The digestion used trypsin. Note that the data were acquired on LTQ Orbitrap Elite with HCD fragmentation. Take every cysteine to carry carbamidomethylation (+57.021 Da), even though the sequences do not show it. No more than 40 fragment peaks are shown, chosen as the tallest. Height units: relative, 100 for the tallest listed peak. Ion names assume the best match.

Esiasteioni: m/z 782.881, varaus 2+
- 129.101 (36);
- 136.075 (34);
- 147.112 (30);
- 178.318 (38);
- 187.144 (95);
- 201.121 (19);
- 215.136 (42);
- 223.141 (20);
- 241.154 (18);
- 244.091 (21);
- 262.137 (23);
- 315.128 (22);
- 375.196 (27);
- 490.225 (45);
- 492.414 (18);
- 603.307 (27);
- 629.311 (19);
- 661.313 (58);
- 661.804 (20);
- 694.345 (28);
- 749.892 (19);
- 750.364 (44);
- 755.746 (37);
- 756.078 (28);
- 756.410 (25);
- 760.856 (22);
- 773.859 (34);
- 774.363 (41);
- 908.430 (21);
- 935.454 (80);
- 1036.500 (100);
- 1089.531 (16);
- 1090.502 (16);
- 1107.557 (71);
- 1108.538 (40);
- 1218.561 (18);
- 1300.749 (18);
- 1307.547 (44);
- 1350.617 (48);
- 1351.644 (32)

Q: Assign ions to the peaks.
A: 147.112 -> y1+ +K, 375.196 -> y3+ +NN, 490.225 -> y4+ +D, 603.307 -> y5+ +L, 750.364 -> y6+ +F, 935.454 -> y8+ +GQ, 1036.500 -> y9+ +T, 1350.617 -> y12+ +DQA, 215.136 -> b2+ +TL, 129.101 -> y1-H2O+, 1089.531 -> y10-H2O+, 1090.502 -> y10-NH3+, 1218.561 -> y11-NH3+, 187.144 -> a2+, 774.363 -> prec-NH3++, 244.091 -> internal DQ, 315.128 -> internal DQA

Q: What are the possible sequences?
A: TLDQATGQFLDNNK - 0.99